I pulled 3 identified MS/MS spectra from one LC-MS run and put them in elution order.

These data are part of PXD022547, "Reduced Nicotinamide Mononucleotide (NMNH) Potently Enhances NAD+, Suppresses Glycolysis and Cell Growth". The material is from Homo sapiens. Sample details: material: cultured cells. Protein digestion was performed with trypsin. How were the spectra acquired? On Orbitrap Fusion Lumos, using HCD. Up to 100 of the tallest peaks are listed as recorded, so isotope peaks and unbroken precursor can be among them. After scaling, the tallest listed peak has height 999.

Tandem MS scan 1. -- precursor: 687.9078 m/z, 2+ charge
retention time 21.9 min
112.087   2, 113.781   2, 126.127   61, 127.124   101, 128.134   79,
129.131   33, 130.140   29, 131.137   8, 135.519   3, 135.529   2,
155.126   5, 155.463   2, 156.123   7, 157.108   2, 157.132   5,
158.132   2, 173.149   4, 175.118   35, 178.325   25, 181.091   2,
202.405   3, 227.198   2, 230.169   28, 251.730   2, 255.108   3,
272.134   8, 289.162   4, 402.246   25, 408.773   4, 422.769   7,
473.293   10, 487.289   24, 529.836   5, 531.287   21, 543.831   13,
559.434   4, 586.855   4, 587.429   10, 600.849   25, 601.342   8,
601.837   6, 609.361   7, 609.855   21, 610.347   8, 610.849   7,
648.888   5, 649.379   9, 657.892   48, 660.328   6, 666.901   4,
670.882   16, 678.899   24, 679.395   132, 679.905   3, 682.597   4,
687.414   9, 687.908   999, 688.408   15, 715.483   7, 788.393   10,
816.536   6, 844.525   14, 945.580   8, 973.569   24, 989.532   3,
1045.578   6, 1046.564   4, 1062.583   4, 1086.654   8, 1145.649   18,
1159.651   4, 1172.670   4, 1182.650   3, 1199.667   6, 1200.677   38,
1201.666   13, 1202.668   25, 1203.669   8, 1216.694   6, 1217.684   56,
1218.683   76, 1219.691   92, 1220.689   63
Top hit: (tmt)-K(tmt)QEELNR 99%
Modifications: a TMT 6/10/11-plex tag on the N-terminus and a TMT 6/10/11-plex tag on K1; From protein: Secretory carrier-associated membrane protein 3 (SCAMP3, O14828); Position in protein: 102-108; Organism: Homo sapiens
Assigned peaks: imm R-NH3 112.087 | reporter ion 126.127 | reporter ion 127.124 | reporter ion 128.134 | reporter ion 129.131 | reporter ion 130.140 | reporter ion 131.137 | y1-H2O 157.108 | y1 175.118 | intact tag 230.169 | y2-NH3 272.134 | y2 289.162 | y3 402.246 | b4 2+ 487.289 | y4 531.287 | b5 2+ 543.831 | a1 559.434 | b1 587.429 | b6 2+ 600.849 | y5 660.328 | precursor-H2O 2+ 678.899 | precursor-NH3 2+ 679.395 | precursor 2+ 687.908 | precursor 2+ isotope 688.408 | b2 715.483 | y6 788.393 | a3 816.536 | b3 844.525 | a4 945.580 | b4 973.569 | b5 1086.654

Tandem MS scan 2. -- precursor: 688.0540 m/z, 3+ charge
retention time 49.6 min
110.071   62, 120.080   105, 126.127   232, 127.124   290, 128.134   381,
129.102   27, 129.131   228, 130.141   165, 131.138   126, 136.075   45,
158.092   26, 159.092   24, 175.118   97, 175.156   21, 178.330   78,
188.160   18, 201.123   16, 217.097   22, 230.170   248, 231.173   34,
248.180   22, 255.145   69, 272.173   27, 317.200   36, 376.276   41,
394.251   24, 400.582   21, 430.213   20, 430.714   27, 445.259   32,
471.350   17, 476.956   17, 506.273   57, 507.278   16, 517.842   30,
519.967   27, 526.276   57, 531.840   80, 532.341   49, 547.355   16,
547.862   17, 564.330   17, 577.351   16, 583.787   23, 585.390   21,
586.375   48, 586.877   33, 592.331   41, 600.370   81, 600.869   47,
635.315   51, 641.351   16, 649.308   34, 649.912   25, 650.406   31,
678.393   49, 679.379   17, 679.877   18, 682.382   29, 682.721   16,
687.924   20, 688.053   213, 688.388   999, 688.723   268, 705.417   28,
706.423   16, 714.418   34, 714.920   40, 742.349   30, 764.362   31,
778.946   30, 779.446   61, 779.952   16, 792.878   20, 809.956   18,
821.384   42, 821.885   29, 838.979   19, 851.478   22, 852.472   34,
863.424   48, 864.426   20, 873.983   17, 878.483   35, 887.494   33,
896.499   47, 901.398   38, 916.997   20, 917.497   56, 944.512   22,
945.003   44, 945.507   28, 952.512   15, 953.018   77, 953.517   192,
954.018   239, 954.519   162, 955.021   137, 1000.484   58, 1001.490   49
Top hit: (tmt)-SQFLK(tmt)HVEEFSPR 99%
Modifications: a TMT 6/10/11-plex tag on the N-terminus and a TMT 6/10/11-plex tag on K5; From protein: DNA replication licensing factor MCM6 (MCM6, Q14566); Position in protein: 403-415; Organism: Homo sapiens
Assigned peaks: imm H 110.071 | imm F 120.080 | reporter ion 126.127 | reporter ion 127.124 | reporter ion 128.134 | reporter ion 129.131 | reporter ion 130.141 | reporter ion 131.138 | y1-NH3 158.092 | y1 175.118 | intact tag 230.170 | intact tag isotope 231.173 | y2-NH3 255.145 | y2 272.173 | b1 317.200 | b2 445.259 | y4 506.273 | y4 isotope 507.278 | b5 2+ 531.840 | b5 2+ isotope 532.341 | a3 564.330 | b3 592.331 | b6 2+ 600.370 | b6 2+ isotope 600.869 | y5 635.315 | b7 2+ 649.912 | y9 2+ 679.379 | y9 2+ isotope 679.877 | precursor-NH3 3+ 682.382 | precursor-NH3 3+ isotope 682.721 | precursor 3+ 688.053 | b4 705.417 | b4 isotope 706.423 | b8 2+ 714.418 | b8 2+ isotope 714.920 | y6 764.362 | b9 2+ 778.946 | b10 2+ 852.472 | y7 863.424 | y7 isotope 864.426 | b11-NH3 2+ 887.494 | b12 2+ 944.512 | y8 1000.484 | y8 isotope 1001.490

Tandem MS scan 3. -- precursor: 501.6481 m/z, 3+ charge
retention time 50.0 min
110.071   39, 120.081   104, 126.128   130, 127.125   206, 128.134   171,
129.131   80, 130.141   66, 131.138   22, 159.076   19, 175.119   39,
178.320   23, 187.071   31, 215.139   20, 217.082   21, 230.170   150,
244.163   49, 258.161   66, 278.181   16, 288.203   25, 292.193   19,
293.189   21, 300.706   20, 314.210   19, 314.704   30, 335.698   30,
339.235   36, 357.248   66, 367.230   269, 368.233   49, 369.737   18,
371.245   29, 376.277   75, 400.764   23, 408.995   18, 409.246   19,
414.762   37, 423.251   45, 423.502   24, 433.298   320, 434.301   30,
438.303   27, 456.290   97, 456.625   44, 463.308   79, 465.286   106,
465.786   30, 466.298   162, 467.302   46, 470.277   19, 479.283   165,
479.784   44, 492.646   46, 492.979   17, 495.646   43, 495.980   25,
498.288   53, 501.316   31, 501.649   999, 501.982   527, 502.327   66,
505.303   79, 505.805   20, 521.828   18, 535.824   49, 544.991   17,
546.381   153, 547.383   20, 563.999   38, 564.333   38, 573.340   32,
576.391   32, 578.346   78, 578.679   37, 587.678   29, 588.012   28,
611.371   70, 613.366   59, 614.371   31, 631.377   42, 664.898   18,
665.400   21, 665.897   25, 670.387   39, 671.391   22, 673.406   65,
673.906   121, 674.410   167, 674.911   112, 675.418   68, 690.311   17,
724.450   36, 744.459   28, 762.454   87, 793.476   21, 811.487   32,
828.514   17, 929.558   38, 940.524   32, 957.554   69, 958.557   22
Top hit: (tmt)-REILSELGK(tmt) 99%
Modifications: a TMT 6/10/11-plex tag on the N-terminus and a TMT 6/10/11-plex tag on K9; From protein: Stalled ribosome sensor GCN1 (GCN1, Q92616); Position in protein: 27-35; Organism: Homo sapiens
Assigned peaks: reporter ion 126.128 | reporter ion 127.125 | reporter ion 128.134 | reporter ion 129.131 | reporter ion 130.141 | reporter ion 131.138 | intact tag 230.170 | b2 2+ 258.161 | internal-ILS 314.210 | b3 2+ 314.704 | b4 2+ 371.245 | y1 376.277 | b5 2+ 414.762 | y2 433.298 | y2 isotope 434.301 | b6-H2O 2+ 470.277 | b6 2+ 479.283 | b6 2+ isotope 479.784 | precursor-H2O 3+ 495.646 | precursor-H2O 3+ isotope 495.980 | b2-NH3 498.288 | precursor 3+ 501.649 | precursor 3+ isotope 501.982 | b7 2+ 535.824 | y3 546.381 | y3 isotope 547.383 | b3-NH3 611.371 | b4-NH3 724.450 | y5 762.454 | b5-NH3 811.487 | b5 828.514 | a6 929.558 | b6-NH3 940.524 | b6 957.554 | b6 isotope 958.557